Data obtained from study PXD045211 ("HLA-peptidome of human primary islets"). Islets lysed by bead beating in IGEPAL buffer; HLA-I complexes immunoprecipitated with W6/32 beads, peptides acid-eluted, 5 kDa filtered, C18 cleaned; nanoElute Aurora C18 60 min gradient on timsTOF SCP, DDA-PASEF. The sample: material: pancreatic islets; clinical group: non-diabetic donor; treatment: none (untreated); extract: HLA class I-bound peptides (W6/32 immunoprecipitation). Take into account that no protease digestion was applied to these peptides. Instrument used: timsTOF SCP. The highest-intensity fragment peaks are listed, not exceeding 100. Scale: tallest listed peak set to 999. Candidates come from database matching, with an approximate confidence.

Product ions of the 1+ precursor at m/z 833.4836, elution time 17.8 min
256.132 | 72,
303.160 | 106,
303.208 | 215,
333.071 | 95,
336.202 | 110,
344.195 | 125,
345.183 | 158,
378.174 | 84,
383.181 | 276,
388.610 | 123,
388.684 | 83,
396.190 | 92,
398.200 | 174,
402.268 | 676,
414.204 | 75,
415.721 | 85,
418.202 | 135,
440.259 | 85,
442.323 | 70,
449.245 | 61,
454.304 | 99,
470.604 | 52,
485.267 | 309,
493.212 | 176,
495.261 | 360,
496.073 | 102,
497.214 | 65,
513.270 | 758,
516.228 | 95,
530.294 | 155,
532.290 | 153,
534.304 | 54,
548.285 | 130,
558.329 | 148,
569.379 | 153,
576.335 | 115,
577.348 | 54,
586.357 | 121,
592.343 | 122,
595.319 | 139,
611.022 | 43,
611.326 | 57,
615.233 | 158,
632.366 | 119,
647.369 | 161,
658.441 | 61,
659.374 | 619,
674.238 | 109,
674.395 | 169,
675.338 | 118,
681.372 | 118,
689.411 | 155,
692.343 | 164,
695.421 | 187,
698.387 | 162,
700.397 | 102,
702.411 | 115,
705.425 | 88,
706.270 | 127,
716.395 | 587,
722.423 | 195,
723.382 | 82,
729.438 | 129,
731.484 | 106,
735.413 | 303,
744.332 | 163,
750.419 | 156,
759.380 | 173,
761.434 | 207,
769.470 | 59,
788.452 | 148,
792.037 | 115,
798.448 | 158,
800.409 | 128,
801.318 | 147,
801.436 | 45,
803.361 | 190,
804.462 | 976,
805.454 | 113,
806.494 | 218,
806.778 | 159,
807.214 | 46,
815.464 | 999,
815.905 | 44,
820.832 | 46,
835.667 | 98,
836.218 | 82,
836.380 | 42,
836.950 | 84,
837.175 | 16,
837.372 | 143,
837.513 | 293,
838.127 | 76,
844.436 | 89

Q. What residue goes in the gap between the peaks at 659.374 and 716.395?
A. Delta = 57.021; match: glycine (G) (residue mass 57.021).

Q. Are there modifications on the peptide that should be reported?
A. Negative.

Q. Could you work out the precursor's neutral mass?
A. Neutral mass: 832.476 Da; formula: (m/z − 1.00728) × 1.

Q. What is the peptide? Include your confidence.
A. SVASSVKGV
Confidence: 0.99
Could also be: none found

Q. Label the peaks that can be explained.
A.
303.208,y3
345.183,b4
402.268,y4
414.204,b5-18
513.270,b6-18
558.329,y6-18
576.335,y6
577.348,y6 13C
647.369,y7
659.374,b7
698.387,b8-18
716.395,b8
729.438,y8-17
815.464,precursor-18

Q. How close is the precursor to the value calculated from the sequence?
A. The calculated m/z is 833.4727, so the error is +13.1 ppm.

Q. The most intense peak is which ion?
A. The ion precursor-18 accounts for m/z 815.464: the whole peptide after loss of water.